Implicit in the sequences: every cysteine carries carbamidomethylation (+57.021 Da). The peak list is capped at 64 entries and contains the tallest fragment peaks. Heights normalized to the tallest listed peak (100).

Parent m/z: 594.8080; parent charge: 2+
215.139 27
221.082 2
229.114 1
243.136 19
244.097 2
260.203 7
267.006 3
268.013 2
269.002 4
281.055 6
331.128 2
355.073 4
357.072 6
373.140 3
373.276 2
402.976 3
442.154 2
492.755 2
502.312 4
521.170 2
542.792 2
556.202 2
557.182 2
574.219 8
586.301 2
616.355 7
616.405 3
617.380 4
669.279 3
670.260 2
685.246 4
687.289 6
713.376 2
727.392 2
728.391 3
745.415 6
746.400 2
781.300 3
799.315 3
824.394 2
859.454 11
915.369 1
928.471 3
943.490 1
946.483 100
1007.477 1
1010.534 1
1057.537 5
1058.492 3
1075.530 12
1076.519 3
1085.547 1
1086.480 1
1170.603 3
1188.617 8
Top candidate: LESNENELLK
Certainty: 99%
Elemental formula: C50H85N13O20
Monoisotopic mass: 1187.6034 Da
Precursor mass error: -1.6 ppm
Neutral mass: 1187.601 Da
What each peak is: {"215.139": "a2", "243.136": "b2", "331.128": "internal ESN", "373.276": "y3", "586.301": "precursor-17(2+)", "616.355": "y5", "669.279": "b6-18", "670.260": "b6-17", "687.289": "b6", "727.392": "y6-18", "728.391": "y6-17", "745.415": "y6", "799.315": "b7-17", "859.454": "y7", "928.471": "y8-18", "946.483": "y8", "1058.492": "y9-17", "1075.530": "y9", "1188.617": "precursor"}

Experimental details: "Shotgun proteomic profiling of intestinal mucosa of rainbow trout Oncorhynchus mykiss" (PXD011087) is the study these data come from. The biological source of the sample is Oncorhynchus mykiss. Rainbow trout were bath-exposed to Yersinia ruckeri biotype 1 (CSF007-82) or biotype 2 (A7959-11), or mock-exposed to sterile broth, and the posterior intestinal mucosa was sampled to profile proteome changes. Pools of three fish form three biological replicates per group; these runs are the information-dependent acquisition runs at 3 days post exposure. Proteolytic enzyme: trypsin. The instrument used was TripleTOF 5600.